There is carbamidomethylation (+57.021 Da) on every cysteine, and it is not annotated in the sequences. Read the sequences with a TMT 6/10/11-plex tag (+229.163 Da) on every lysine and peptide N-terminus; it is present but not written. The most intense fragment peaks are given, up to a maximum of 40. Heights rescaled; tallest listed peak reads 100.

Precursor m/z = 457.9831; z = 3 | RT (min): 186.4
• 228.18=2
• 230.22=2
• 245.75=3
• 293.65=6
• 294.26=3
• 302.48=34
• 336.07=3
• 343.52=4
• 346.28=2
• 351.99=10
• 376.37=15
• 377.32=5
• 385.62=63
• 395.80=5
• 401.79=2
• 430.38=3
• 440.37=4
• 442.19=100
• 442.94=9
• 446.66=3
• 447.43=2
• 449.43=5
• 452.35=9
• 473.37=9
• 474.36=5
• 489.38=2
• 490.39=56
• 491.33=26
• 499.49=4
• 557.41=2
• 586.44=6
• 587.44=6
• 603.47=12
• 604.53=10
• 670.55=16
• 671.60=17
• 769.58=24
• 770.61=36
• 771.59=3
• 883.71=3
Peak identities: y_1 +K = 376.37, y_2 +N = 490.39, y_2^2+ = 245.75, y_3 +L = 603.47, y_3^2+ = 302.48, y_4^2+ +V = 351.99, b_3 +TLL = 557.41, b_4 +L = 670.55, b_5 +V = 769.58, b_5^2+ = 385.62, b_6^2+ +L = 442.19, y_2-NH3 = 473.37, y_3-NH3 = 586.44, parent-H2O^3+ = 452.35, y_1 M+1 = 377.32
Top hit: TLLLVLNK
Confidence in the match: very high
Elemental formula: C59[13C]8H120N12[15N]2O15; Bonds covered: 5 of 7; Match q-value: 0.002; Precursor neutral mass: 1370.927 Da

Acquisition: The sample material stems from Homo sapiens. Digestion was done with trypsin. Spectra from Orbitrap Fusion Lumos, fragmentation method CID. MS2 resolution: low (0.5 m/z tolerance).